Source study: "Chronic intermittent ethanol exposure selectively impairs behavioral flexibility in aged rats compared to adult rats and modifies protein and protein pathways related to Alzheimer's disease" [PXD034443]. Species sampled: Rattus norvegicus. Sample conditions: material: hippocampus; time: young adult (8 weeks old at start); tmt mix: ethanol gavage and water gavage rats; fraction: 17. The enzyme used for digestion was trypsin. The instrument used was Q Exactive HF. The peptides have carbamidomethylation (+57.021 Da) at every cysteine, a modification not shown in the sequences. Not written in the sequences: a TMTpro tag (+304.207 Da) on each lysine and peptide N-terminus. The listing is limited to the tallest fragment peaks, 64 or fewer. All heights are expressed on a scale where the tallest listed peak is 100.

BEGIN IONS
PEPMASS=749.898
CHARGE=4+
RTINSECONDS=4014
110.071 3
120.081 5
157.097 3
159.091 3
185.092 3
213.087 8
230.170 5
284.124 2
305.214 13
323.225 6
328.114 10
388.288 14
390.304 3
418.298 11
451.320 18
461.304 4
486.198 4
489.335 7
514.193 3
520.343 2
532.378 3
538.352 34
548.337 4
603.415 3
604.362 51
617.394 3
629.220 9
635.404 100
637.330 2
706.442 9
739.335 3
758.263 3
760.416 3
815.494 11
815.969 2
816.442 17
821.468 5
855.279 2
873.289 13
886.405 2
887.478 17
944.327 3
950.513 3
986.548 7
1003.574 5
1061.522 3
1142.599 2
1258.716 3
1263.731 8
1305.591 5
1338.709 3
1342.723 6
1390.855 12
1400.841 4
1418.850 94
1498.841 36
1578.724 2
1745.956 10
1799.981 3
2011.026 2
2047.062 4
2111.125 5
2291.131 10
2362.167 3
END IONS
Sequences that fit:
  IADPDAVKPDDWDEDAPSK - near certain
Molecular formula: C114[13C]21H209N25[15N]6O44
Cleavages seen: 15 of 18
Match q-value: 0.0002
Taxon: Rattus norvegicus
Residues the ladder does not order: P4-D5, P9-D10, W12-D13
Explained peaks: 451.320 y1, 538.352 y2, 635.404 y3, 706.442 y4, 821.468 y5, 950.513 y6, 1578.724 y11, 2011.026 y12, 418.298 b1, 489.335 b2, 604.362 b3, 816.442 b5, 887.478 b6, 986.548 b7, 1418.850 b8, 815.969 b10 2+, 1745.956 b11, 2047.062 b13, 2291.131 b15, 2362.167 b16, 520.343 y2-H2O, 617.394 y3-H2O, 1400.841 b8-H2O, 390.304 a1, 1390.855 a8, 157.097 int(PS-CO), 185.092 int(PS), 213.087 int(DP), 284.124 int(ADP), 328.114 int(DPD), 514.193 int(PDDW), 532.378 int(VK), 603.415 int(AVK), 629.220 int(PDDWD), 758.263 int(PDDWDE), 760.416 int(KPDD), 815.494 int(PDAVK), 159.091 Imm-W, 305.214 intact tag